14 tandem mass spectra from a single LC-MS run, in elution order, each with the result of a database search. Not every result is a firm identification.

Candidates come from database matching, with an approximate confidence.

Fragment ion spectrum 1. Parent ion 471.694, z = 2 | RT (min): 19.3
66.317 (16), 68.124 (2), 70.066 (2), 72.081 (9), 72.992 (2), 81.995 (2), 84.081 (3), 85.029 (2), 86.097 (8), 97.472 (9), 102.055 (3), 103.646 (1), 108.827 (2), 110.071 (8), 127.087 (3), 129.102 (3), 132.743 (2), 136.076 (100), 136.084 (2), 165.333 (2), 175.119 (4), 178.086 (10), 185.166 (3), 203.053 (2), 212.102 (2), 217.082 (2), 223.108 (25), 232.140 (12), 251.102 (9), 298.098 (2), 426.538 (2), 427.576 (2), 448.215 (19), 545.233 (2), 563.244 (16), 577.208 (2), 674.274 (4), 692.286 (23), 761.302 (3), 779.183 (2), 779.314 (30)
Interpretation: YSEDSEGR
Est. probability: 0.99
Calculated monoisotopic mass: 941.3727 Da
Share of listed intensity explained: 71%
Bond coverage: 6 of 7
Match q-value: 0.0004
Matched peaks: [(136.076, "imm Y"), (779.314, "y7"), (223.108, "a2"), (692.286, "y6"), (448.215, "y4"), (563.244, "y5"), (232.140, "y2"), (251.102, "b2"), (674.274, "y6-H2O"), (175.119, "y1"), (102.055, "imm E"), (761.302, "y7-H2O"), (217.082, "internal SE"), (545.233, "y5-H2O")]

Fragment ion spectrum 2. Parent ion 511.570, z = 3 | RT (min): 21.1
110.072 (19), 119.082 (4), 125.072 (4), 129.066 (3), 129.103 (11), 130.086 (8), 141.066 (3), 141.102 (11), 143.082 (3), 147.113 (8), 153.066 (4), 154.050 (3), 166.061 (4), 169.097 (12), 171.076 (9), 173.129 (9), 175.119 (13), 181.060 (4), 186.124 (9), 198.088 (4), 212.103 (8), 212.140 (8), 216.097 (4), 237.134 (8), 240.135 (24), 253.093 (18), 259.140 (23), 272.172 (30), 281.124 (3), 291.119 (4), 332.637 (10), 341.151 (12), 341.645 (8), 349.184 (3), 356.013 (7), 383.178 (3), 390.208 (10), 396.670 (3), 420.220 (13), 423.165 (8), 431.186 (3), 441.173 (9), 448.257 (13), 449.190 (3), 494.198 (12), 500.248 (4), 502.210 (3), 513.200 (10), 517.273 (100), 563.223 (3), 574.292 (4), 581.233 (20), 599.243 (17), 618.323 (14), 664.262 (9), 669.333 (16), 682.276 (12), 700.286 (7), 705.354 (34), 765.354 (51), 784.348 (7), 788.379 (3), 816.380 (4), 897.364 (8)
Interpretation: HDTSASTQSTPASSR
Est. probability: 0.99
Calculated monoisotopic mass: 1531.6863 Da
Share of listed intensity explained: 53%
Bond coverage: 10 of 14
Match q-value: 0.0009
Matched peaks: [(517.273, "y5"), (705.354, "y7"), (259.140, "y5²⁺"), (581.233, "b6-H2O"), (110.072, "imm H"), (253.093, "b2"), (599.243, "b6"), (618.323, "y6"), (420.220, "y4"), (175.119, "y1"), (682.276, "b7-H2O"), (169.097, "internal PA"), (494.198, "b5-H2O"), (141.102, "internal PA-CO"), (441.173, "b4"), (423.165, "b4-H2O"), (341.645, "b7-H2O²⁺"), (897.364, "b9-H2O"), (700.286, "b7"), (216.097, "internal QS"), (291.119, "b6-H2O²⁺"), (816.380, "y8-NH3"), (198.088, "internal QS-H2O"), (500.248, "y5-NH3"), (449.190, "b9-H2O²⁺"), (349.184, "y3")]

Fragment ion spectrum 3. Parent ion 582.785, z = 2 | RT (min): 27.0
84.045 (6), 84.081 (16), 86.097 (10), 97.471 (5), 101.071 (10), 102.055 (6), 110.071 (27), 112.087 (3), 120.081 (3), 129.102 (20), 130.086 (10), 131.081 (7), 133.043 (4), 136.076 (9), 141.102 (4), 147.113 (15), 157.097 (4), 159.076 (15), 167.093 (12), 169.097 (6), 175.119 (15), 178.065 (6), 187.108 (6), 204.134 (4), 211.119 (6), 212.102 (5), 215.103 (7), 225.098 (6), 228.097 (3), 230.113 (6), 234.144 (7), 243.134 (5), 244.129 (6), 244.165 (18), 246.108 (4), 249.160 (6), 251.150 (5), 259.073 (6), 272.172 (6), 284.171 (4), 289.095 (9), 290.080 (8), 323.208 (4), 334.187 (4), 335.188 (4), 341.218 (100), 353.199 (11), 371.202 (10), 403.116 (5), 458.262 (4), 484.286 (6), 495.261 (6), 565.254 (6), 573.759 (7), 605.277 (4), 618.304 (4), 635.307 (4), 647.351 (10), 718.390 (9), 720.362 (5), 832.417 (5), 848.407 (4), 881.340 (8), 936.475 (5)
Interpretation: TGSSNAYLHSK
Est. probability: 0.99
Calculated monoisotopic mass: 1163.5571 Da
Share of listed intensity explained: 32%
Bond coverage: 8 of 10
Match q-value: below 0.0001
Matched peaks: [(110.071, "imm H"), (129.102, "y1-H2O"), (84.081, "imm K-NH3"), (147.113, "y1"), (159.076, "b2"), (371.202, "y3"), (647.351, "y5"), (130.086, "y1-NH3"), (86.097, "imm L/I"), (136.076, "imm Y"), (718.390, "y6"), (131.081, "a2"), (234.144, "y2"), (484.286, "y4"), (246.108, "b3"), (228.097, "b3-H2O")]

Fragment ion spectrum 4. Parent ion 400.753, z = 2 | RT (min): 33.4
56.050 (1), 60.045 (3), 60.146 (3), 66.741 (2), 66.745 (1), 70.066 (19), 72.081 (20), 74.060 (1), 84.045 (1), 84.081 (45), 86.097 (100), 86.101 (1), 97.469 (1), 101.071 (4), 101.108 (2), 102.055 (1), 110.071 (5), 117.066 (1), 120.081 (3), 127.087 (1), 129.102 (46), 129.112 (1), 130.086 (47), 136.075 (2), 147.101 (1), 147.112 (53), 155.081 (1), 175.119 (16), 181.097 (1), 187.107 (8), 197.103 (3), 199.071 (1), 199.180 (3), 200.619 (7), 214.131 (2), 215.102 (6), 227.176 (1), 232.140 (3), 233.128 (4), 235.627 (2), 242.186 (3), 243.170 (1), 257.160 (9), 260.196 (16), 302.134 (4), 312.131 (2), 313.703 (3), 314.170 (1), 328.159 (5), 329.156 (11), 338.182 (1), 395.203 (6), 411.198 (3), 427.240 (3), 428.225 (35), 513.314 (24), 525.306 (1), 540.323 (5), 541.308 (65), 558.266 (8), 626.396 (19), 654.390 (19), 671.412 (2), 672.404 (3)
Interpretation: GRDVILK
Est. probability: 0.98
Calculated monoisotopic mass: 799.4916 Da
Share of listed intensity explained: 79%
Bond coverage: 5 of 6
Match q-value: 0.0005
Matched peaks: [(86.097, "imm L/I"), (541.308, "b5"), (147.112, "y1"), (130.086, "y1-NH3"), (129.102, "y1-H2O"), (84.081, "imm K-NH3"), (428.225, "b4"), (513.314, "a5"), (72.081, "imm V"), (654.390, "b6"), (626.396, "a6"), (260.196, "y2"), (329.156, "b3"), (187.107, "internal DV-CO"), (215.102, "internal DV"), (242.186, "y2-H2O"), (197.103, "b2-NH3"), (411.198, "b4-NH3"), (199.180, "internal IL-CO"), (101.108, "imm K"), (312.131, "b3-NH3"), (214.131, "b2"), (243.170, "y2-NH3"), (129.112, "imm R"), (227.176, "internal IL")]

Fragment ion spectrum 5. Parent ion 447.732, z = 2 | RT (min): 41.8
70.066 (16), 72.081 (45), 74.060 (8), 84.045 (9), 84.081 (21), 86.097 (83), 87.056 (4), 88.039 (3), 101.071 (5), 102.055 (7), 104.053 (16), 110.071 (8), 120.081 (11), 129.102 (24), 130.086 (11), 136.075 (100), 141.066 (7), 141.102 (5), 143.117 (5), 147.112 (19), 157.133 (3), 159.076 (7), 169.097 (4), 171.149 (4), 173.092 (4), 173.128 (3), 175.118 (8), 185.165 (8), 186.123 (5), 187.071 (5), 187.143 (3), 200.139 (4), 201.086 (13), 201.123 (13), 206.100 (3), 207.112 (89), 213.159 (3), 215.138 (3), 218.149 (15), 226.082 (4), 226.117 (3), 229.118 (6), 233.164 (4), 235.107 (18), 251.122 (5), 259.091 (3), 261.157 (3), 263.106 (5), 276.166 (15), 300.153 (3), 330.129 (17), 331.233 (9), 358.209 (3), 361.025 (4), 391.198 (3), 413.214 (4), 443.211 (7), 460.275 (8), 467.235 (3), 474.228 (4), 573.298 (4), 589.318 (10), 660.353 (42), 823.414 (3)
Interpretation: AYAEELAK
Est. probability: 0.99
Calculated monoisotopic mass: 893.4494 Da
Share of listed intensity explained: 67%
Bond coverage: 7 of 7
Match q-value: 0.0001
Matched peaks: [(136.075, "imm Y"), (207.112, "a2"), (86.097, "imm L/I"), (660.353, "y6"), (129.102, "y1-H2O"), (84.081, "imm K-NH3"), (147.112, "y1"), (235.107, "b2"), (330.129, "internal AEE"), (218.149, "y2"), (201.123, "y2-NH3"), (201.086, "internal AE"), (130.086, "y1-NH3"), (589.318, "y5"), (84.045, "imm E-H2O"), (331.233, "y3"), (460.275, "y4"), (102.055, "imm E"), (443.211, "internal AEEL"), (173.092, "internal AE-CO"), (200.139, "y2-H2O"), (259.091, "internal EE"), (823.414, "y7")]

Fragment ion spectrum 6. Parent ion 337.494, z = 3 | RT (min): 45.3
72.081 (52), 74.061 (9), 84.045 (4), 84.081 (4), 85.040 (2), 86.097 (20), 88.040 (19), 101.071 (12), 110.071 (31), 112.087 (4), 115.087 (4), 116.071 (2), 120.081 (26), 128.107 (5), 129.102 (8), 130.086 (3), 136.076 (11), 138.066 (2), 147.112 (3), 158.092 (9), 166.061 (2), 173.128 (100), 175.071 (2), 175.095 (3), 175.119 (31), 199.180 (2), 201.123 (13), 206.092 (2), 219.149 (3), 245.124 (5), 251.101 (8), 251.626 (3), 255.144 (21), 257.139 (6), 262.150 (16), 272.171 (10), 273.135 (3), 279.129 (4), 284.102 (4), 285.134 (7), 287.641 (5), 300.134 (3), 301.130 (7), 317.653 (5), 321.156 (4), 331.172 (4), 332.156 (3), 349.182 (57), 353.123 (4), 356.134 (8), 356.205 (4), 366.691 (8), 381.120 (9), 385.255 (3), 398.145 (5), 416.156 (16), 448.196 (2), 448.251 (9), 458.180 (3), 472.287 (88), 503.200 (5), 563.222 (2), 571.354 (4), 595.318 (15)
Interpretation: DYHFVSSR
Est. probability: 0.99
Calculated monoisotopic mass: 1009.4617 Da
Share of listed intensity explained: 48%
Bond coverage: 6 of 7
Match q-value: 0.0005
Matched peaks: [(349.182, "y3"), (72.081, "imm V"), (175.119, "y1"), (110.071, "imm H"), (120.081, "imm F"), (88.040, "a1"), (262.150, "y2"), (416.156, "b3"), (595.318, "y5"), (136.076, "imm Y"), (448.251, "y4"), (158.092, "y1-NH3"), (251.101, "a2"), (366.691, "y6²⁺"), (301.130, "internal YH"), (285.134, "internal HF"), (257.139, "internal HF-CO"), (398.145, "b3-H2O"), (245.124, "y2-NH3"), (331.172, "y3-H2O"), (112.087, "imm R-NH3"), (175.095, "y3²⁺"), (273.135, "internal YH-CO"), (332.156, "y3-NH3"), (563.222, "b4"), (175.071, "internal SS"), (448.196, "internal YHF")]

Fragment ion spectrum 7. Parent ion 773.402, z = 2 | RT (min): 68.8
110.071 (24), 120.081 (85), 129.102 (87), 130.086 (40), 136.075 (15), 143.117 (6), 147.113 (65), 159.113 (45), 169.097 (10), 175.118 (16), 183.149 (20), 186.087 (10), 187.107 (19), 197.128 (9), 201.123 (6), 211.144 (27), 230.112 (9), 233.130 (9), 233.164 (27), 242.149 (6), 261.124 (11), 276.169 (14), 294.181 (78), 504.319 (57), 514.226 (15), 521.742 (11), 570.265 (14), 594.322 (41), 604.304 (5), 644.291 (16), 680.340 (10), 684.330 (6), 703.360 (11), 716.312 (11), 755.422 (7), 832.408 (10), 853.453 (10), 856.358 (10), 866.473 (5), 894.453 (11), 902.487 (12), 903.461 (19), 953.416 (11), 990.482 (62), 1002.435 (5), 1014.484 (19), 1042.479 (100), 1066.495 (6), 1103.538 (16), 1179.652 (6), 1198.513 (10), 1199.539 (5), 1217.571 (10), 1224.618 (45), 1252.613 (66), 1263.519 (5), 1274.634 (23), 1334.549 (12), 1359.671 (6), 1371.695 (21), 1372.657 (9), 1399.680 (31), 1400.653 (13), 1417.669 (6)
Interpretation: SVGDERPATEPLFK
Est. probability: 0.99
Calculated monoisotopic mass: 1544.7835 Da
Share of listed intensity explained: 65%
Bond coverage: 7 of 13
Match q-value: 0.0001
Matched peaks: [(1042.479, "b10"), (129.102, "y1-H2O"), (120.081, "imm F"), (294.181, "y2"), (1252.613, "b12"), (147.113, "y1"), (504.319, "y4"), (1224.618, "a12"), (159.113, "a2"), (594.322, "y10²⁺"), (130.086, "y1-NH3"), (1399.680, "b13"), (211.144, "internal PL"), (183.149, "internal PL-CO"), (1014.484, "a10"), (187.107, "b2"), (644.291, "b6"), (570.265, "b11²⁺"), (276.169, "y2-H2O"), (902.487, "y8"), (521.742, "b10²⁺"), (680.340, "y12²⁺"), (169.097, "b2-H2O"), (1359.671, "y12")]

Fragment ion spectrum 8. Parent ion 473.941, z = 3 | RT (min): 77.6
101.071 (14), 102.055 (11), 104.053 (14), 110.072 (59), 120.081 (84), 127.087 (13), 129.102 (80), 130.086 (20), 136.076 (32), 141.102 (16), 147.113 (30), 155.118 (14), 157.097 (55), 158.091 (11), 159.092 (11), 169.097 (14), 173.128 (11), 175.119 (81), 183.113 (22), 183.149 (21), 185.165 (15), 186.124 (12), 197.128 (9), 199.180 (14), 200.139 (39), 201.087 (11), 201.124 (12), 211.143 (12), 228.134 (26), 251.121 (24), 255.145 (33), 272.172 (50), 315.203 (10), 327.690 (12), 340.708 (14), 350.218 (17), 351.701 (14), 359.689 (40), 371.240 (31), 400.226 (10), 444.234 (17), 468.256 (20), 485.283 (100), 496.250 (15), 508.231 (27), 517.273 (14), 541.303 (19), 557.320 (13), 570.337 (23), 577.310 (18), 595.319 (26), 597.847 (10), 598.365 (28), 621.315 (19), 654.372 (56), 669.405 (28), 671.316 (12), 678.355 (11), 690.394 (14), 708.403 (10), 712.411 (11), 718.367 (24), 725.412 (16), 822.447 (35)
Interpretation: LVHTGSLNINVPR
Est. probability: 0.99
Calculated monoisotopic mass: 1418.7994 Da
Share of listed intensity explained: 35%
Bond coverage: 8 of 12
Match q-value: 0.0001
Matched peaks: [(485.283, "y4"), (175.119, "y1"), (110.072, "imm H"), (272.172, "y2"), (822.447, "b8"), (255.145, "y2-NH3"), (371.240, "y3"), (598.365, "y5"), (595.319, "b6"), (577.310, "b6-H2O"), (350.218, "b3"), (185.165, "a2"), (690.394, "b7-H2O"), (186.124, "y3²⁺"), (158.091, "y1-NH3"), (712.411, "y6"), (708.403, "b7")]

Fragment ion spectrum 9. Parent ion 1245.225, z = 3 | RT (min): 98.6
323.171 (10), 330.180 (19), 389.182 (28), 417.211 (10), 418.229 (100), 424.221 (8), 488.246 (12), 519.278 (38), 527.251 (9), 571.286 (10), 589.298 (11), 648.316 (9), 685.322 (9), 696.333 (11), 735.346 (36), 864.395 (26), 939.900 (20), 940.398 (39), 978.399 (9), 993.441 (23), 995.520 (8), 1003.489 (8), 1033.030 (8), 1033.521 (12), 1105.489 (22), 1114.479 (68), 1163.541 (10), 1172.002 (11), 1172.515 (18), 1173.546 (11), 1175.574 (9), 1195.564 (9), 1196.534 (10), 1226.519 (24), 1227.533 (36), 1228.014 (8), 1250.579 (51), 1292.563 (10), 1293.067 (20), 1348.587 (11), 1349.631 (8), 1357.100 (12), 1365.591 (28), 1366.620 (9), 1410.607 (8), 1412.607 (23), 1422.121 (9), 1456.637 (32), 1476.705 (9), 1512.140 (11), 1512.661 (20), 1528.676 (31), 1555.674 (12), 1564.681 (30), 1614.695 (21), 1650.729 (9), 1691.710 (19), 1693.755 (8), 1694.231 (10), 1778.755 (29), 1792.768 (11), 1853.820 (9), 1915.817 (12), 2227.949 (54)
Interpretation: VTFSATSQAQELQDPSQHSYYDSGLEESETPSSK
Est. probability: 0.99
Calculated monoisotopic mass: 3732.6551 Da
Share of listed intensity explained: 67%
Bond coverage: 20 of 33
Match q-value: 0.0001
Matched peaks: [(418.229, "y4"), (1114.479, "y20²⁺"), (2227.949, "y20"), (1250.579, "y12"), (519.278, "y5"), (1227.533, "y22-NH3²⁺"), (735.346, "y7"), (1456.637, "y26²⁺"), (1528.676, "y14"), (1778.755, "y16"), (1365.591, "y13"), (864.395, "y8"), (1412.607, "y25-NH3²⁺"), (993.441, "y9"), (1105.489, "y20-H2O²⁺"), (1614.695, "y29²⁺"), (1293.067, "y23²⁺ iso1"), (330.180, "b3-H2O"), (1691.710, "y15"), (1357.100, "y24²⁺"), (1555.674, "y28-NH3²⁺"), (1915.817, "y17"), (488.246, "b5-H2O"), (1512.140, "y27-NH3²⁺"), (589.298, "b6-H2O"), (1172.002, "y21²⁺"), (1348.587, "y13-NH3"), (417.211, "b4-H2O"), (1292.563, "y23²⁺"), (1163.541, "y11"), (648.316, "y6"), (1693.755, "y31²⁺"), (1003.489, "b10-H2O")]

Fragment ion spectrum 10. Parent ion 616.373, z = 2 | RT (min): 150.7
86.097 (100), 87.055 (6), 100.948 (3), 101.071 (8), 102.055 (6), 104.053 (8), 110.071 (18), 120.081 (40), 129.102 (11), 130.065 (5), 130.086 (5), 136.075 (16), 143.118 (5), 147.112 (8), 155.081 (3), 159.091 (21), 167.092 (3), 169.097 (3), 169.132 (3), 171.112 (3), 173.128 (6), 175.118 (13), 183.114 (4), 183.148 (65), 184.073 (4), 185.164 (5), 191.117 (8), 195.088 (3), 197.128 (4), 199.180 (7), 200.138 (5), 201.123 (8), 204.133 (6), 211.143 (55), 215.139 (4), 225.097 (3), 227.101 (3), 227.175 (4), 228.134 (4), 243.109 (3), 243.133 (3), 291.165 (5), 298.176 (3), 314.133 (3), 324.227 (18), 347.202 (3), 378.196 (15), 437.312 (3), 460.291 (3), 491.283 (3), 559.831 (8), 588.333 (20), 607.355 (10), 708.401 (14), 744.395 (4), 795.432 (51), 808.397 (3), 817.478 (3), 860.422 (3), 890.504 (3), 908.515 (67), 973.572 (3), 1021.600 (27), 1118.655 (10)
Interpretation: IPILSTFLTAR
Est. probability: 0.99
Calculated monoisotopic mass: 1230.7336 Da
Share of listed intensity explained: 68%
Bond coverage: 9 of 10
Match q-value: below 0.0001
Matched peaks: [(86.097, "imm L/I"), (908.515, "y8"), (183.148, "a2"), (211.143, "b2"), (795.432, "y7"), (120.081, "imm F"), (1021.600, "y9"), (324.227, "b3"), (708.401, "y6"), (175.118, "y1"), (607.355, "y5"), (1118.655, "y10"), (559.831, "y10²⁺"), (201.123, "internal LS"), (199.180, "internal IL-CO"), (173.128, "internal LS-CO"), (227.175, "internal IL"), (197.128, "internal LT-H2O"), (215.139, "internal LT"), (183.114, "internal LS-H2O"), (347.202, "y3"), (890.504, "y8-H2O"), (460.291, "y4"), (437.312, "b4")]
Another precursor seems to contribute: AFGHHSVSLLDGGFRHWLNQNLPISSGK, charge 5, m/z 615.72; its peaks: y1 147.112, y2 204.133, y3 291.165, y4 378.196, y5 491.283, y6 588.333

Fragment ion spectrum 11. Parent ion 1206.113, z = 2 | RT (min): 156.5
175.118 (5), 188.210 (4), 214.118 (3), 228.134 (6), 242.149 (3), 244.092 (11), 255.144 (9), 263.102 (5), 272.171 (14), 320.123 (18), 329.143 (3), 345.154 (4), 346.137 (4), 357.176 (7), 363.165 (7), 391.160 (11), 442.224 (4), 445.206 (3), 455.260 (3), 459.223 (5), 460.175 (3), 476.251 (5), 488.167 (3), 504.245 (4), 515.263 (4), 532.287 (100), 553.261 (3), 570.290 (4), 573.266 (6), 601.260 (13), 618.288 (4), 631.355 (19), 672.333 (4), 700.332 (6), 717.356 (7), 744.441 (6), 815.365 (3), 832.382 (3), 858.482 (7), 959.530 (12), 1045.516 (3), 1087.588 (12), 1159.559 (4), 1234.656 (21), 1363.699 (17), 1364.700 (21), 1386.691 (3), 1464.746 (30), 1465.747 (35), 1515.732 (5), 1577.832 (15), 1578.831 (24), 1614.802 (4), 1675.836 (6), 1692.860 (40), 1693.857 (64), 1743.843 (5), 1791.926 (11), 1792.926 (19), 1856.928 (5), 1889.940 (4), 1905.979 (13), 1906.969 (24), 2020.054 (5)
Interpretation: TPWGIIEVENLNHC[Carbamidomethyl]EFALLR
Est. probability: 0.90
Calculated monoisotopic mass: 2410.2104 Da
Share of listed intensity explained: 5%
Bond coverage: 8 of 19
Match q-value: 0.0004
Matched peaks: [(1743.843, "y14"), (1515.732, "y12"), (175.118, "y1"), (1856.928, "y15"), (1614.802, "y13"), (1159.559, "y9"), (1386.691, "y11"), (1045.516, "y8")]

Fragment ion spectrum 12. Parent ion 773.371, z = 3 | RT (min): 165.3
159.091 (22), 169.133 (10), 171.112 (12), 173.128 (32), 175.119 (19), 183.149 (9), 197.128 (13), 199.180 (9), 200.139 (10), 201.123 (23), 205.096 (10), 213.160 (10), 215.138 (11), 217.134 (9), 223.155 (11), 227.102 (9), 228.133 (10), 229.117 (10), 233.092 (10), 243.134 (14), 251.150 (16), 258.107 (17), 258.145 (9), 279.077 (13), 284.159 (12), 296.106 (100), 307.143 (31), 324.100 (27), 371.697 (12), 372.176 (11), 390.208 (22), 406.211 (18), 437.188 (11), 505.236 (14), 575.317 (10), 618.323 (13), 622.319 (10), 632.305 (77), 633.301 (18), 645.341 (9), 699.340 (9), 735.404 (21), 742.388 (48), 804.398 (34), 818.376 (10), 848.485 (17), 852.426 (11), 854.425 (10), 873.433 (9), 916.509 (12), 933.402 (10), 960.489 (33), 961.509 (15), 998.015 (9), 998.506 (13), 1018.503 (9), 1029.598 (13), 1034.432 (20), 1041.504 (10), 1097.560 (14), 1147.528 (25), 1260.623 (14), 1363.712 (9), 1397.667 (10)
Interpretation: C[Carbamidomethyl]YLEELLHILTDADPEVC[Carbamidomethyl]K
Est. probability: 0.99
Calculated monoisotopic mass: 2317.0970 Da
Share of listed intensity explained: 35%
Bond coverage: 11 of 18
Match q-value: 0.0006
Matched peaks: [(296.106, "a2"), (632.305, "y5"), (307.143, "y2"), (324.100, "b2"), (1147.528, "y10"), (1034.432, "y9"), (406.211, "y3"), (1260.623, "y11"), (437.188, "b3"), (372.176, "internal LEE"), (933.402, "y8"), (818.376, "y7"), (1397.667, "y12"), (699.340, "y12²⁺"), (998.015, "y17²⁺")]

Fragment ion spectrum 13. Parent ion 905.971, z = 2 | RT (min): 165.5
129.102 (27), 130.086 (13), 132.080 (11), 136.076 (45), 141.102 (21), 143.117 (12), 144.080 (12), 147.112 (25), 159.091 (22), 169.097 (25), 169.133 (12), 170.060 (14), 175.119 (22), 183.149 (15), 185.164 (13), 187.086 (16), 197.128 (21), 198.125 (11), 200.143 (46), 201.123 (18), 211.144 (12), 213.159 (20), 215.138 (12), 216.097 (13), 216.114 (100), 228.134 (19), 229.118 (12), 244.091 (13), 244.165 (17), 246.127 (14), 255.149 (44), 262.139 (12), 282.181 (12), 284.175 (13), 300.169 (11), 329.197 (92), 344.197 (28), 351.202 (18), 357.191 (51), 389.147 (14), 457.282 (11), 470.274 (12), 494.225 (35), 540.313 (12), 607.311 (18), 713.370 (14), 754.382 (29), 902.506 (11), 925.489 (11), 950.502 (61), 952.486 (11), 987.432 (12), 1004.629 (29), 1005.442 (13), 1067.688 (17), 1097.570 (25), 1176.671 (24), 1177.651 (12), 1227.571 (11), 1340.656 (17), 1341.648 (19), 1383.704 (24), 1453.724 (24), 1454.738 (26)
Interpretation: IWQGYNFLC[Carbamidomethyl]DLLLR
Est. probability: 0.65
Matched peaks: [(136.076, "imm Y"), (1383.704, "y11"), (175.119, "y1"), (159.091, "imm W"), (902.506, "y7"), (300.169, "b2")]

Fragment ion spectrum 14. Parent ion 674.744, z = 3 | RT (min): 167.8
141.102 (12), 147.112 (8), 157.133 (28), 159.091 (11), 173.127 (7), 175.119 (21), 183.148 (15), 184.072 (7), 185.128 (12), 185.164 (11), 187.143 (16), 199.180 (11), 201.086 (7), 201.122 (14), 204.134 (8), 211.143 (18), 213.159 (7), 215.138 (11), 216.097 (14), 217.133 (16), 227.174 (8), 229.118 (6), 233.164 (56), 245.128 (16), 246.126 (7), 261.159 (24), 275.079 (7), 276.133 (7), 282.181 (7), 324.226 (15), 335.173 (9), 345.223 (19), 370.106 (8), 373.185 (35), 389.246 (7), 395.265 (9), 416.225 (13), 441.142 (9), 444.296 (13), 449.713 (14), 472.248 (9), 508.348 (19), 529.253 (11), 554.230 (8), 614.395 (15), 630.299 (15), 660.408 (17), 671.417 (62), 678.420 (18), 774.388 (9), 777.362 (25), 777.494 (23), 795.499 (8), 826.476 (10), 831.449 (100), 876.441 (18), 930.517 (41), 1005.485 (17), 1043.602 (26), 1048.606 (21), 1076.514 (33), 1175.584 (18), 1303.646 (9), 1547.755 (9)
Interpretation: AIPILLASTVLVC[Carbamidomethyl]GGLVGLR
Est. probability: 0.99
Calculated monoisotopic mass: 2021.2071 Da
Share of listed intensity explained: 38%
Bond coverage: 12 of 19
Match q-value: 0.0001
Matched peaks: [(831.449, "y8"), (671.417, "y7"), (930.517, "y9"), (157.133, "a2"), (1043.602, "y10"), (175.119, "y1"), (345.223, "y3"), (508.348, "b5"), (324.226, "internal IPI"), (614.395, "y6"), (444.296, "y4"), (416.225, "y8²⁺"), (185.128, "b2"), (395.265, "b4"), (282.181, "b3"), (275.079, "internal C[Carbamidomethyl]GG")]
Another precursor seems to contribute: FLSQPFQVAEVFTGHMGK, charge 3, m/z 675.01; its peaks: y1 147.112, y2 204.134, b2 261.159, y3 335.173, y5 529.253, y6 630.299, y8 876.441, y9 1005.485, y10 1076.514, y11 1175.584, y12 1303.646, y14 1547.755

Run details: The sample was obtained from Mus musculus. The sample: genotype: wild type. Digest: trypsin. Recorded with HCD fragmentation (instrument: Q Exactive Plus).